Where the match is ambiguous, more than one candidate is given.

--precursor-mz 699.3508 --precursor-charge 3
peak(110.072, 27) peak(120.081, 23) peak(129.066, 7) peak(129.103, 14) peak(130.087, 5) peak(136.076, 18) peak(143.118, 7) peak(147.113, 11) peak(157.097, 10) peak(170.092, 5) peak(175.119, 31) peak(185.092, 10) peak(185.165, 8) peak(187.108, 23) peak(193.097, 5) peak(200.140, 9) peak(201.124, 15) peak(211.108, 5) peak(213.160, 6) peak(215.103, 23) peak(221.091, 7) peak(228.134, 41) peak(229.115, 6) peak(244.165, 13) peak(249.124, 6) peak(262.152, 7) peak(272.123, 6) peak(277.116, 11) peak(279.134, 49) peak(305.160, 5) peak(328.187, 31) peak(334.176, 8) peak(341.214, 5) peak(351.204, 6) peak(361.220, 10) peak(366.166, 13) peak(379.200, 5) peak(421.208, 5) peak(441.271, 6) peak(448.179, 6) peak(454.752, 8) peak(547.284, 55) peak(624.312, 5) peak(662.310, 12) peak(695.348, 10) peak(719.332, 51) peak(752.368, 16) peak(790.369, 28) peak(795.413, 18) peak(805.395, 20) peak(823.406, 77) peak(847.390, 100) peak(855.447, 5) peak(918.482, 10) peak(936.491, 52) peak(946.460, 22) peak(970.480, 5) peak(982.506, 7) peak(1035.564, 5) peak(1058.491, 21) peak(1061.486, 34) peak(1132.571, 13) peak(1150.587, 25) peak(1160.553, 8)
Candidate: TTGHGIGAGALVDVGAGDGEVSR (0.99)
Mods: none
Chemical formula: C86H142N28O33
Theoretical neutral mass: 2095.0294 Da
Precursor mass error: +0.6 ppm
Intensity explained: 76%
Backbone bonds with an ion: 15 of 22
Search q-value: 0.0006
Precursor neutral mass: 2095.031 Da
Order taken from the database: T1-G7, G19-E20
Explained peaks:
ion	m/z
y9	847.390
b10	823.406
y5	547.284
b11	936.491
y7	719.332
internal-GIG	228.134
y11	1061.486
internal-LVD	328.187
y1	175.119
y8	790.369
H immonium	110.072
b13	1150.587
internal-VD	215.103
internal-VS	187.108
y10	946.460
b10-H2O	805.395
a10	795.413
b9	752.368
internal-EV-CO	201.124
internal-VG-CO	129.103
b13-H2O	1132.571
y6	662.310
b11-H2O	918.482
y3	361.220
b2-H2O	185.092
internal-VG	157.097
b8	695.348
y12	1160.553
internal-LV-CO	185.165
y2	262.152
internal-GA	129.066
internal-LV	213.160
internal-DVG	272.123
internal-EV	229.115
internal-GALV	341.214
b7	624.312
internal-EV-H2O	211.108
b12	1035.564

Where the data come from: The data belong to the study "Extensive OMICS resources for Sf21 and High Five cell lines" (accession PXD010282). The study covers Spodoptera frugiperda and Trichoplusia ni. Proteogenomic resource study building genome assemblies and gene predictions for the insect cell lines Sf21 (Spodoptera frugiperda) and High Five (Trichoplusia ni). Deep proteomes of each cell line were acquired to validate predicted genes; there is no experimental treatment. Experimental condition: strain: Sf21; material: cells; extract: tryptic peptides, high pH reversed-phase prefractionated; method: MaxQuant Andromeda peak list, HCD FTMS. The digestion used trypsin. Fragments with a clear isotope pattern were recalculated as singly charged ions.